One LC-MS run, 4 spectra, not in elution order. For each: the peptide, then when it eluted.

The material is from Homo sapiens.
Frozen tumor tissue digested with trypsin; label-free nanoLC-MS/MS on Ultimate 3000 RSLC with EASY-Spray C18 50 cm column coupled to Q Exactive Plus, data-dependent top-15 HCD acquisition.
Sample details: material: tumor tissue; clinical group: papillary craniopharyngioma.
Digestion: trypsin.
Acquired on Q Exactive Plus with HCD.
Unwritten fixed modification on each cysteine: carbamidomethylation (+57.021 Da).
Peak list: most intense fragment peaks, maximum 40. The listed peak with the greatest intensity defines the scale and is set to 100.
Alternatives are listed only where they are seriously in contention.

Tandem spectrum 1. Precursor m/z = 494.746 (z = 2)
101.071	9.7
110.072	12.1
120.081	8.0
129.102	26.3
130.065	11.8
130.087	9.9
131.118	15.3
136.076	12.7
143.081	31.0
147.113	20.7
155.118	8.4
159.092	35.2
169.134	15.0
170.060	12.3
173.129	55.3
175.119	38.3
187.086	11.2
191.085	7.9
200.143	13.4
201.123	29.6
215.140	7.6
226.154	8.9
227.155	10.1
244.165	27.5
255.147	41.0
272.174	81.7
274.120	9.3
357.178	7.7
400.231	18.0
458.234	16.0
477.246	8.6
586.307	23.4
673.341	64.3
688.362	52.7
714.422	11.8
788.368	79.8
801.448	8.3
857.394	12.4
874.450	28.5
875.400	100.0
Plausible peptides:
  LSDSWQPR (0.99)
Ions assigned:
imm(Q)	101.07
imm(W)	159.09
a2	173.13
y1	175.12
b2	201.12
y2-NH3	255.15
y2	272.17
int(SW)	274.12
y3	400.23
y4	586.31
y5	673.34
y6	788.37
y7-H2O	857.39
y7	875.40
Recorded at 36.1 min

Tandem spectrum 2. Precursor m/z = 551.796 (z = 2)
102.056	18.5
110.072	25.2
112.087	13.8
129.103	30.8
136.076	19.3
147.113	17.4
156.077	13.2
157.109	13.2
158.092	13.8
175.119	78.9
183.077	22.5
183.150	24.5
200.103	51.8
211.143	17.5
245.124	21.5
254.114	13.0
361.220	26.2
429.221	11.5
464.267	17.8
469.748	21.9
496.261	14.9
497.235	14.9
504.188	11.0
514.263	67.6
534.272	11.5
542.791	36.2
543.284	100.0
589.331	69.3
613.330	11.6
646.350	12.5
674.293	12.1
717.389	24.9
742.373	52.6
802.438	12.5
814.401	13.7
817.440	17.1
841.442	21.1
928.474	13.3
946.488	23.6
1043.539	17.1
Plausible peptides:
  RELDVEVSR (0.99)
Ions assigned:
imm(E)	102.06
imm(R-NH3)	112.09
y1-H2O	157.11
y1-NH3	158.09
y1	175.12
y2-NH3	245.12
y3	361.22
b4-NH3	497.24
b4	514.26
p-H2O^2	542.79
p-NH3^2	543.28
y5	589.33
b5	613.33
b6	742.37
y7	817.44
b7	841.44
b8	928.47
y8	946.49
Recorded at 28.1 min

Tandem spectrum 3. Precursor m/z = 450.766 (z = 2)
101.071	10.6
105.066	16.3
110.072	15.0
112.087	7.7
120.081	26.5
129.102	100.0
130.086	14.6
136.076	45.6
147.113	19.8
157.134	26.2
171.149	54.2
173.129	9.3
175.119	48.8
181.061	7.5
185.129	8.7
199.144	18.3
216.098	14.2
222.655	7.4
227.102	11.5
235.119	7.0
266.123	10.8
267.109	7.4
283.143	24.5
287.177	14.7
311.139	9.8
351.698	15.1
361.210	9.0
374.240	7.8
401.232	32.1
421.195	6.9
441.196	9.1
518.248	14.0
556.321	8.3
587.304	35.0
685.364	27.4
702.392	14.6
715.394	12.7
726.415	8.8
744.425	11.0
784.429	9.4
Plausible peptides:
  VVEEIRR (0.99)
Ions assigned:
imm(R-NH3)	112.09
a2	171.15
y1	175.12
b2	199.14
y4^2	287.18
y5^2	351.70
y6^2	401.23
y4-NH3	556.32
y5-NH3	685.36
y5	702.39
b6	726.42
y6-NH3	784.43
Recorded at 19.5 min

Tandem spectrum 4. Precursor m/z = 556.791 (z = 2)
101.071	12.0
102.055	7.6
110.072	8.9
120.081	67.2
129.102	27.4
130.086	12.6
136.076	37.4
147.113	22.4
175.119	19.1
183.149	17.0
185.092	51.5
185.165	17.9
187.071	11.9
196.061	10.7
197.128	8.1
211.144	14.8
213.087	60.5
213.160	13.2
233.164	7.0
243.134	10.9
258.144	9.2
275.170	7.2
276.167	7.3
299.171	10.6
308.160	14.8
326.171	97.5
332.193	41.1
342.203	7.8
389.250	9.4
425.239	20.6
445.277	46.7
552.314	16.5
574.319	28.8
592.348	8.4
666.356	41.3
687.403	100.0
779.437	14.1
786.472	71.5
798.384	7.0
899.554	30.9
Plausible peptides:
  EGFINYLTR (0.99)
Ions assigned:
a1	102.06
imm(F)	120.08
imm(Y)	136.08
y1	175.12
b2	187.07
y2	276.17
y3	389.25
y4	552.31
y5	666.36
y6	779.44
Probable co-eluting peptide: DPLVIELGQK (2+, m/z 556.32): y1 147.11, b2 213.09, y2 275.17, b3 326.17, y3 332.19, b4 425.24, y4 445.28, y5 574.32, y6 687.40, y7 786.47, y8 899.55
Recorded at 105.6 min